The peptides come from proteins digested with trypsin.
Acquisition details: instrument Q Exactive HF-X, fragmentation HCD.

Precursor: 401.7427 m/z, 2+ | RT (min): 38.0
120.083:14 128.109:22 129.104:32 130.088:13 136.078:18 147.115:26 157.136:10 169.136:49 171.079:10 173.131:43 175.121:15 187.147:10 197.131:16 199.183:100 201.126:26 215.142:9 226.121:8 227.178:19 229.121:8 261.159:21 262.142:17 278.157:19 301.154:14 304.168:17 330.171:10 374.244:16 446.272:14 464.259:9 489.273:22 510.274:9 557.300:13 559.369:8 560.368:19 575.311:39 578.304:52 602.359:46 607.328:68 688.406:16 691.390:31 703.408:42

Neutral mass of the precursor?
801.471 Da, found by subtracting 1.00728 from the m/z and multiplying the difference by 2.

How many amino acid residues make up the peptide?
Residue count: 7.

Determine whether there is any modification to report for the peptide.
No.

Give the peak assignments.
y5 (602.359) | a2 (173.131) | y6 (703.408) | y1-18 (129.104) | b2 (201.126) | y1 (147.115) | y4 (489.273) | y2 (261.159) | y3 (374.244) | y1-17 (130.088) | internal-TLD (330.171)

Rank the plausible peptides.
VTLDLNK (99%)

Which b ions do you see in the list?
b2.

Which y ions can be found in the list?
y1, y2, y3, y4, y5 and y6.